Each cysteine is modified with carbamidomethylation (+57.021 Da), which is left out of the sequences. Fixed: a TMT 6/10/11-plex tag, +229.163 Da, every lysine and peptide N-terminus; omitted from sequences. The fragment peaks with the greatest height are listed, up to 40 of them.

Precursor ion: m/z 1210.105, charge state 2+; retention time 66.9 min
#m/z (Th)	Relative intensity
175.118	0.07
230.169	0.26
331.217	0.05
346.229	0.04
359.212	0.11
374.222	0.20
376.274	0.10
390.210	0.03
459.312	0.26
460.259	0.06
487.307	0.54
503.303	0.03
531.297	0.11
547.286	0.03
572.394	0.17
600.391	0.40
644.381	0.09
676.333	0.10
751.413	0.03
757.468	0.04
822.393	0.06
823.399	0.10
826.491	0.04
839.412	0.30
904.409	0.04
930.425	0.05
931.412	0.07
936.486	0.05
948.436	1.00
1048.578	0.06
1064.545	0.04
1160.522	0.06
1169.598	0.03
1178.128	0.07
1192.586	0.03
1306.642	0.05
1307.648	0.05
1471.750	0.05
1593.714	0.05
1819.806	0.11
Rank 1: GSLIPEGATGFPDPGSTSENTR (good)
Calculated mass: 2418.1866 Da
Matched intensity: 67%
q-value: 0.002
Protein: Dedicator of cytokinesis protein 11 (Dock11, A2AF47)
Interpreted peaks: 175.118 y1; 230.169 intact tag; 346.229 a2; 374.222 b2; 390.210 y3; 459.312 a3; 487.307 b3; 572.394 a4; 600.391 b4; 826.491 b6; 930.425 y9-H2O; 931.412 y9-NH3; 948.436 y9; 1160.522 y11; 1471.750 b13; 1593.714 y16; 1819.806 y18

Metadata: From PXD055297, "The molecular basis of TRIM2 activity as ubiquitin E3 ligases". Species in the dataset: Homo sapiens and Mus musculus. Sample details: method: TMT isobaric labelling, high pH reversed-phase fractionation, nanoLC-MS/MS DDA; fraction: fraction 10. Peptides were generated by digestion with trypsin. Fragmentation: HCD.